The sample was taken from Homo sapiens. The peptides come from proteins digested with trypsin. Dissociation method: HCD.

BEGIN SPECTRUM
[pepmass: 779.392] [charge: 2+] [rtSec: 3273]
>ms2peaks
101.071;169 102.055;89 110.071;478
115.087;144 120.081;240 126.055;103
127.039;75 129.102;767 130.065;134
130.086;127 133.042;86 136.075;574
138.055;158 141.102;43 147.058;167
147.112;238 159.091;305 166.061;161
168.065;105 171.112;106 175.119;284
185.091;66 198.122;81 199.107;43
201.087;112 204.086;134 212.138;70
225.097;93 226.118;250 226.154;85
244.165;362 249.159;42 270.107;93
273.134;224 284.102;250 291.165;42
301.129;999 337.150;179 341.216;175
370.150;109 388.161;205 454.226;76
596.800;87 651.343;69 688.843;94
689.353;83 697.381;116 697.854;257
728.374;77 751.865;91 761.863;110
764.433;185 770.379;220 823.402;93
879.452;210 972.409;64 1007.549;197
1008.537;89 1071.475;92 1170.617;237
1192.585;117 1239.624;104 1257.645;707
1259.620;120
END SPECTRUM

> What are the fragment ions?
ion	m/z
y1	175.119
y5	651.343
y6	764.433
y7	879.452
y8	1007.549
y9	1170.617
y10	1257.645
y11++	697.854
b2	301.129
b3	388.161
y10-H2O	1239.624
y11-H2O++	688.843
y11-NH3++	689.353
b3-H2O	370.150
a2	273.134
precursor-H2O++	770.379
int. HS	225.097
imm. E	102.055
imm. H	110.071
imm. F	120.081
imm. Y	136.075

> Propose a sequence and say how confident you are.
YHSYKDLSEFLR
Probability: 0.99

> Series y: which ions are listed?
y1, y5, y6, y7, y8, y9, y10 and y11.

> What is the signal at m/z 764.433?
It is y6 at m/z 764.433: the last 6 residues (LSEFLR), charge 1+.

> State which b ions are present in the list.
b2 and b3.

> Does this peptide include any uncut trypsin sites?
Count: 1. Location: after K5.